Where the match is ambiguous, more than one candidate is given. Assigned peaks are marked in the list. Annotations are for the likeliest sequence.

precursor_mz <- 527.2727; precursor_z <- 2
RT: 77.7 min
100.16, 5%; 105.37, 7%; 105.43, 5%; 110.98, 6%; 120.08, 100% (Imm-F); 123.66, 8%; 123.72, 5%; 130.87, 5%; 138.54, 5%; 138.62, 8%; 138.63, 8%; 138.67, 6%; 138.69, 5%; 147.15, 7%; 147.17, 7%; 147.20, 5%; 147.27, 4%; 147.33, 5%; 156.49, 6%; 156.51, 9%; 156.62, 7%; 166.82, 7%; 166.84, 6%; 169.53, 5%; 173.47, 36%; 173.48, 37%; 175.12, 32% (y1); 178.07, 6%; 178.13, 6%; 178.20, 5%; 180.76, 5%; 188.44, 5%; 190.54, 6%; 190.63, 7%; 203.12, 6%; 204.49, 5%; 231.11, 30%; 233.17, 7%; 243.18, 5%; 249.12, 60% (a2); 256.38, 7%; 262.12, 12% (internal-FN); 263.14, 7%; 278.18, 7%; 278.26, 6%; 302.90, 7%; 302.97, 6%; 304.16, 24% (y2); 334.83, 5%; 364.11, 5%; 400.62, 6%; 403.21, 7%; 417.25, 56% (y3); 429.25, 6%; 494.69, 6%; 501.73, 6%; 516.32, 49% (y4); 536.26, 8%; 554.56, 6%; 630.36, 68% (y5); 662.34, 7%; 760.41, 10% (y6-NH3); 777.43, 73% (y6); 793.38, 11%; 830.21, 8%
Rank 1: EFFNVLER
How sure: firm, 99%
Modifications: none; Chemical formula: C49H72N12O14; Species: Nitratidesulfovibrio vulgaris; Measured neutral mass: 1052.531 Da; Residues the ladder does not order: E1-F2

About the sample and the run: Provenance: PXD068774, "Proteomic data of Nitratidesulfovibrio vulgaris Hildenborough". Species: Nitratidesulfovibrio vulgaris str. Hildenborough. Experimental condition: strain: Hildenborough DSM 644; material: whole cell pellet; treatment: no sulfamethoxazole; dose: 0 µM; medium: hydrogen, acetate, sulfate; time: day 31, late stationary phase; extract: tryptic digest of crude extract. Enzyme used for proteolysis: trypsin. Mass spectrometer: Orbitrap Fusion. Fragmentation method: HCD.